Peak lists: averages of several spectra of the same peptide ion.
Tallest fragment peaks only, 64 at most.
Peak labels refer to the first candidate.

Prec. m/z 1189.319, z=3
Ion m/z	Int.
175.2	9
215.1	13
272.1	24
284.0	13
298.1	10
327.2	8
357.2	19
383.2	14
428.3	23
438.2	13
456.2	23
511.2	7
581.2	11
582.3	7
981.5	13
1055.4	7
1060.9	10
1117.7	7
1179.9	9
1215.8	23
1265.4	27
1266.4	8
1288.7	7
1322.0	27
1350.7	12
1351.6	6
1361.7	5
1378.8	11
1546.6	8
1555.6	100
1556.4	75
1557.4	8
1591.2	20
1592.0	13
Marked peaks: y1 +R = 175.2; y3 +AH = 383.2; y8 = 981.5; y12 = 1350.7; y22++ = 1215.8; y24++ +LV = 1322.0; y25++ +I = 1378.8; y29++ = 1555.6; y30++ +A = 1591.2; b2 +LT = 215.1; b3 +G = 272.1; b5 +LA = 456.2; y29-H2O++ = 1546.6; y30-H2O+++ = 1055.4; b5-H2O = 438.2; b12-H2O = 1117.7; a4 = 357.2; a5 = 428.3; y12 isotope = 1351.6
Sequences that fit:
1. LTGLAPADAILVASSILHMLN[Deamidated]LANLAEEVQIAHR - 0.50
2. LTGLAPADAILVASSILHMLNLAN[Deamidated]LAEEVQIAHR - 0.35
Same sequence; the site is what is uncertain.
Protein match: Phosphoenolpyruvate carboxylase 1 (PEP1, P04711); Species: Zea mays

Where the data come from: The sample originates from Zea mays. Spectra were acquired by HCD fragmentation. Fragments were measured at unit resolution, so match them within 0.5 m/z.